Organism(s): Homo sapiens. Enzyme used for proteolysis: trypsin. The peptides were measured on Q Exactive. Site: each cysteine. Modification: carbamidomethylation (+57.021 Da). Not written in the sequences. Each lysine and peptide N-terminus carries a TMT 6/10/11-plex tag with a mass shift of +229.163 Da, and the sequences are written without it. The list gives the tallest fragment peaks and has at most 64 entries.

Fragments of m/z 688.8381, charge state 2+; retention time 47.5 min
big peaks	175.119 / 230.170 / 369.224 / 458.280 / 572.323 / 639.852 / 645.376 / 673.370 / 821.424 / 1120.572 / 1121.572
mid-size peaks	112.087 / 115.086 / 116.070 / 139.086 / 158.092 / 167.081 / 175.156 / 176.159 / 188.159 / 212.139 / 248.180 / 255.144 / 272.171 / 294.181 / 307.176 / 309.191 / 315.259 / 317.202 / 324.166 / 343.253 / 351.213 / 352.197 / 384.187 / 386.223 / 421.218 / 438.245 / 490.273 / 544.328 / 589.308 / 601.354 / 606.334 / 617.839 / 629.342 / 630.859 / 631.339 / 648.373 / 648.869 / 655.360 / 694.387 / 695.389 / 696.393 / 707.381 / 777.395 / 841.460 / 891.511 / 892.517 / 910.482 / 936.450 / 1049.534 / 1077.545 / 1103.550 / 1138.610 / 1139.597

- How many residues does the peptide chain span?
  Residue count: 10.

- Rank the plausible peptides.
  1) LDNTPAS(ph)PPR: strong

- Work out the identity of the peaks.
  {"cleaved tag": 230.170, "precursor-H3PO4 2+": 639.852, "b4": 673.370, "y1": 175.119, "y3": 369.224, "b2": 458.280, "b3": 572.323, "y8-H3PO4": 821.424, "a4": 645.376, "y6-H3PO4": 606.334, "y3-NH3": 352.197, "b1": 343.253, "b7-H3PO4": 910.482, "a1": 315.259, "y2-NH3": 255.144, "y9-H3PO4": 936.450, "b4-H2O": 655.360, "y2": 272.171, "y1-NH3": 158.092, "y3-H2O": 351.213, "b6": 841.460, "NTPA internal": 384.187, "R-NH3 immonium": 112.087, "a3": 544.328, "y4-H3PO4": 438.245, "y7-H3PO4": 707.381}

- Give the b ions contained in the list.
  b1, b2, b3, b4 and b6.